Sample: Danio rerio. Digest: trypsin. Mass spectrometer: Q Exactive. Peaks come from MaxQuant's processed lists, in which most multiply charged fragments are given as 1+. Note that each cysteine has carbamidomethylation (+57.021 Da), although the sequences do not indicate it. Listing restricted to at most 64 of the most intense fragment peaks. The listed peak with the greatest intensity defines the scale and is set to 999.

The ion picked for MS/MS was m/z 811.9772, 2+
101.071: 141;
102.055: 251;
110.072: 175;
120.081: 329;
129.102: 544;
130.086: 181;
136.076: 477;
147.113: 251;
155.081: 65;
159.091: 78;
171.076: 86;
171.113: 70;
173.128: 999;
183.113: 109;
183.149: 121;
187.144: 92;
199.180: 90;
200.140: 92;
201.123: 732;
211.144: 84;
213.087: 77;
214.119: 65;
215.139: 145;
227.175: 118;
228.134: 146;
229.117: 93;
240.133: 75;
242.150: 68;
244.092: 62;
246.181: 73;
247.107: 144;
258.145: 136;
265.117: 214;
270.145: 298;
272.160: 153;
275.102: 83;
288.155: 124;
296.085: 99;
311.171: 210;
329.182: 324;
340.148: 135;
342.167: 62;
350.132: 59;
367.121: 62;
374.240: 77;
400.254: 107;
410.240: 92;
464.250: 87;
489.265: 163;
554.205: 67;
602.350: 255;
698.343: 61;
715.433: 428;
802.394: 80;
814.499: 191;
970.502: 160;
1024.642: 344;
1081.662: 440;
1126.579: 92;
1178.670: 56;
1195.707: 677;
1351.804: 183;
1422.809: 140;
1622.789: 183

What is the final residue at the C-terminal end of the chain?
Lysine [K].

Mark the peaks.
101.071 [immonium Q] | 129.102 [y1-H2O] | 130.086 [y1-NH3] | 147.113 [y1] | 155.081 [int GP] | 171.113 [int VA] | 173.128 [a2] | 183.113 [b2-H2O] | 183.149 [int PL-CO] | 199.180 [int IL-CO] | 200.140 [int QV-CO] | 201.123 [b2] | 211.144 [int PL] | 214.119 [int VN] | 227.175 [int IL] | 228.134 [int QV] | 229.117 [int LD] | 244.092 [int DQ] | 246.181 [y2] | 272.160 [b3] | 311.171 [b4-H2O] | 329.182 [b4] | 374.240 [y3] | 410.240 [b5-H2O] | 489.265 [y4] | 602.350 [y5] | 715.433 [y6] | 814.499 [y7] | 1024.642 [y9] | 1081.662 [y10] | 1178.670 [y11-NH3] | 1195.707 [y11] | 1351.804 [y13]

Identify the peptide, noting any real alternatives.
TVAGVNGPLVILDQVK (prob. 99%)